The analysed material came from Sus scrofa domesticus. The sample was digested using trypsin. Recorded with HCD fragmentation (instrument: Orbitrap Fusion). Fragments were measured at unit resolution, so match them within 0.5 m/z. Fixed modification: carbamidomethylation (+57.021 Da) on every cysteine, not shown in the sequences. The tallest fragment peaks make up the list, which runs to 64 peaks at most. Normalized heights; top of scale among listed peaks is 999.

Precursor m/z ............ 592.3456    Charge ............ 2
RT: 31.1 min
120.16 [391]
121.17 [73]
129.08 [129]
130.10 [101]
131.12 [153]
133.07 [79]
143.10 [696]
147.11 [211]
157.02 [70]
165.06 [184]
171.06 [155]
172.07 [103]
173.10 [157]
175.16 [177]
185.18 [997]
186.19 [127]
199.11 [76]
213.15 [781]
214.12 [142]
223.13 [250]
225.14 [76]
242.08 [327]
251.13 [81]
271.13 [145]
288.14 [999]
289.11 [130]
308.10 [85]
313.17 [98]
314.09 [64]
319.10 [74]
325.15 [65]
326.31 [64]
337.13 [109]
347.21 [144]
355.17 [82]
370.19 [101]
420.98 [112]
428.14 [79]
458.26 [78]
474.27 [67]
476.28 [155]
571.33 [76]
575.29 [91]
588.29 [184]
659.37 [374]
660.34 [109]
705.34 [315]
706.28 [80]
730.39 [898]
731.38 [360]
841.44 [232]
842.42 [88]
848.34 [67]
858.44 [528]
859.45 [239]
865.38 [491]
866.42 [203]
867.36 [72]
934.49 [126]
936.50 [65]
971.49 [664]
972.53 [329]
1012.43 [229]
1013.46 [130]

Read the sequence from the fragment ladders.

The precursor has m/z 592.3456 and charge 2+, which gives a neutral mass of 1182.677 Da.

Reading from the C-terminal end, the y series starts at water plus a proton (19.018):
y1 175.16: +156.14 = R
y2 288.14: +112.98 = L/I
y(n) 474.27: +186.13 = a gap that could be W, or A + D, or E + G, or S + V
y(n) 588.29: +114.02 = N
y(n) 659.37: +71.08 = A
y(n) 730.39: +71.02 = A
y(n) 858.44: +128.05 = K/Q
y(n) 971.49: +113.05 = L/I
Remaining mass between the last y ion and MH+: 212.19 = a gap that could be D + P, or L/I + V

These steps get as far as [212.19 Da]L(K/Q)AAN[186.13 Da]LR, leaving the gaps open. L is written for L/I.

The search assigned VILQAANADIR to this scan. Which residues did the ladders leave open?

VI accounts for the 212.19 gap (calc. 212.152).
AD accounts for the 186.13 gap (calc. 186.064).
Peptide mass: 1182.672 Da (calculated).

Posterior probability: 99%
Annotated peaks: {"175.16": "y(1)", "288.14": "y(2)", "474.27": "y(4)", "588.29": "y(5)", "659.37": "y(6)", "730.39": "y(7)", "858.44": "y(8)", "971.49": "y(9)", "213.15": "b(2)", "157.02": "y(1)-18", "271.13": "y(2)-17", "571.33": "y(5)-17", "841.44": "y(8)-17", "185.18": "a(2)", "660.34": "y(6) 13C", "731.38": "y(7) 13C", "842.42": "y(8)-17 13C", "859.45": "y(8) 13C", "972.53": "y(9) 13C"}